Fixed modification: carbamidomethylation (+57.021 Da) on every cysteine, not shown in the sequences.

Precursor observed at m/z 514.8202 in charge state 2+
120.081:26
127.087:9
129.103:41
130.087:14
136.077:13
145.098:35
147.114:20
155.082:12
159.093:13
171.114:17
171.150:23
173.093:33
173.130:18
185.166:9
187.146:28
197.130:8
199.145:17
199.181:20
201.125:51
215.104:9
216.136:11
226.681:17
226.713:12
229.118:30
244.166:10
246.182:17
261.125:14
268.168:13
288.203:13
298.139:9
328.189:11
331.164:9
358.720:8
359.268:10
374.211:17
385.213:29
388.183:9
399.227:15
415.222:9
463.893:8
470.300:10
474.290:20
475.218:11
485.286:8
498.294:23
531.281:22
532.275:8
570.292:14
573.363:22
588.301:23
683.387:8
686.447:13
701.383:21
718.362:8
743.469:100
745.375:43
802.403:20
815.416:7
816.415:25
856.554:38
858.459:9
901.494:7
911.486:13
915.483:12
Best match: ATLGLVDIVK
How sure: 99%
Could also be: nothing close
Modifications: none; Chemical formula: C47H85N11O14; Calculated monoisotopic mass: 1027.6277 Da; Matched intensity: 37%; Bond coverage: 8 of 9; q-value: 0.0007; From protein: Poly [ADP-ribose] polymerase 1 (PARP1, P09874); Protein positions: 555-564; Organism: Homo sapiens
Fragment assignments:
* 129.103 = y1-H2O
* 130.087 = y1-NH3
* 145.098 = a2
* 147.114 = y1
* 155.082 = b2-H2O
* 173.093 = b2
* 246.182 = y2
* 268.168 = b3-H2O
* 328.189 = internal-LVD
* 359.268 = y3
* 385.213 = internal-GLVD
* 470.300 = y9-H2O++
* 474.290 = y4
* 573.363 = y5
* 686.447 = y6
* 743.469 = y7
* 856.554 = y8

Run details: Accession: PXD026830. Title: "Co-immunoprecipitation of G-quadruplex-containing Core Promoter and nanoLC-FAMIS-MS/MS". The sample analysed here came from Homo sapiens. Conditions of this sample: strain: HEK293T; material: nuclear extract; extract: pull-down with biotinylated G4-containing core promoter DNA; treatment: vehicle (DMSO). Digestion was done with trypsin. Instrument = Orbitrap Exploris 480; fragmentation = HCD.